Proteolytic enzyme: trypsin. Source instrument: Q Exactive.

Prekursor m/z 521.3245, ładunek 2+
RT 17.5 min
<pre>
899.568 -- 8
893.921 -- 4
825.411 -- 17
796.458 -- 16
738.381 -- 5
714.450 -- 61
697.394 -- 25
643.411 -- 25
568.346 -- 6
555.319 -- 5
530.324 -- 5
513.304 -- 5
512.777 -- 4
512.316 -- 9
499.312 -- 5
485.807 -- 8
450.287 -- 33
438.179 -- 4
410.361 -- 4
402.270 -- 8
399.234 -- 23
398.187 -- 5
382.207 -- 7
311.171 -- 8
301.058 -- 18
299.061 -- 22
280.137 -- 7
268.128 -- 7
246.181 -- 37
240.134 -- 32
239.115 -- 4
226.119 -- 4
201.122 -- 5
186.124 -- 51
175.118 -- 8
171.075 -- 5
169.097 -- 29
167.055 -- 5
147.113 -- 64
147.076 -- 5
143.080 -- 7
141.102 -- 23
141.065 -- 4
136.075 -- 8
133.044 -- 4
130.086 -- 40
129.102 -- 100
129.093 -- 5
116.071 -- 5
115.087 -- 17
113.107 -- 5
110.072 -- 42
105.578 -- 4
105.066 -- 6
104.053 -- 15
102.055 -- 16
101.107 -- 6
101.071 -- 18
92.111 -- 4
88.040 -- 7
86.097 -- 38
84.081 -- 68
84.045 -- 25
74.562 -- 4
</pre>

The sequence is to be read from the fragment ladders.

The uncharged mass of the precursor at m/z 521.3245 (2+) is 1040.634 Da.

Starting from water plus a proton (19.018), the y series reads from the C-terminus:
y1 147.113: +128.095 = K
y2 246.181: +99.068 = V
y(n) 402.270: +156.089 = perhaps R, or G + V (order unknown)
y(n) 530.324: +128.054 = Q
y(n) 643.411: +113.087 = L/I
y(n) 714.450: +71.039 = A
y(n) 899.568: +185.118 = K(+57.02)
Difference between MH+ and the last y ion: 142.07 = maybe A + A

b ladder (N-terminus first), start = proton (1.007):
b2 143.080: +142.073 = maybe A + A
b4 399.234: +256.154 = perhaps K + Q (order unknown)
b5 512.316: +113.082 = L/I
b7 697.394: +185.078 = perhaps A + N, or G + Q (order unknown)
b8 796.458: +99.064 = V
Whole peptide (MH+, less water) minus the last b ion: 227.17 = perhaps K + V (order unknown)

Given the precursor mass, the b ion at 697.394 and the y ion at 402.270 break bonds that are 57.02 apart: G

What the steps support is [142.073]K(cam)ALQGVVK; they leave the rest open. Each L may be isoleucine.

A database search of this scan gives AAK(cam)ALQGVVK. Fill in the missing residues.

Gap 142.073 -> AA (142.074)
Calculated mass 1040.634 Da; observed 1040.634 Da.

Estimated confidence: 0.90
Ion assignments: 147.11 = y1, 246.18 = y2, 402.27 = y4, 530.32 = y5, 643.41 = y6, 714.45 = y7, 899.57 = y8, 450.29 = y8++, 485.81 = y9++, 143.08 = b2, 399.23 = b4, 512.32 = b5, 697.39 = b7, 796.46 = b8, 129.10 = y1-H2O, 130.09 = y1-NH3, 513.30 = y5-NH3, 311.17 = b3-NH3, 382.21 = b4-NH3, 115.09 = a2, 84.05 = imm. Q-NH3, 84.08 = imm. K-NH3, 86.10 = imm. L/I, 101.07 = imm. Q, 101.11 = imm. K